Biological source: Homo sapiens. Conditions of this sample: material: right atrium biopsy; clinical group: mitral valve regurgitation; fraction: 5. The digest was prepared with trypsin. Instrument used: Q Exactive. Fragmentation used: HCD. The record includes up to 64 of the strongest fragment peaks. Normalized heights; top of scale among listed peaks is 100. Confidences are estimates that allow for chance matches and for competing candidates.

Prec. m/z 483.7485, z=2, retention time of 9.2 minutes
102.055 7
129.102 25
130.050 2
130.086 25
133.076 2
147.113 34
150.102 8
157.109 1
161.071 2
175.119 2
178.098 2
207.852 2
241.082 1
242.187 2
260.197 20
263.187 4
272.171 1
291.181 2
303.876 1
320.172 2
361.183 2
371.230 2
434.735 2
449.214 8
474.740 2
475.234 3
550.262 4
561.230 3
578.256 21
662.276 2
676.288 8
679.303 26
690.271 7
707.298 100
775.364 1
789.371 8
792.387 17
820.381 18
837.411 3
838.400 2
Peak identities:
ion	m/z
y1	147.11
y2	260.20
b4	578.26
b5	707.30
b6	820.38
y1-H2O	129.10
y1-NH3	130.09
y2-H2O	242.19
y3-H2O	371.23
b2-H2O	241.08
b4-NH3	561.23
b5-NH3	690.27
a1	102.06
a4	550.26
a5	679.30
a6	792.39
p-H2O++	474.74
p-NH3++	475.23
int(RY)	320.17
int(ERY)	449.21
Peptide: EERYEIK
P(correct): 0.85
Modifications: none | Molecular formula: C42H67N11O15 | Precursor mass error: +0.7 ppm | Cleavages seen: 3 of 6 | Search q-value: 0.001 | Protein: Serine/threonine-protein kinase WNK2 (WNK2, Q9Y3S1) | Position in protein: 439-445 | Organism: Homo sapiens | Observed mass: 965.482 Da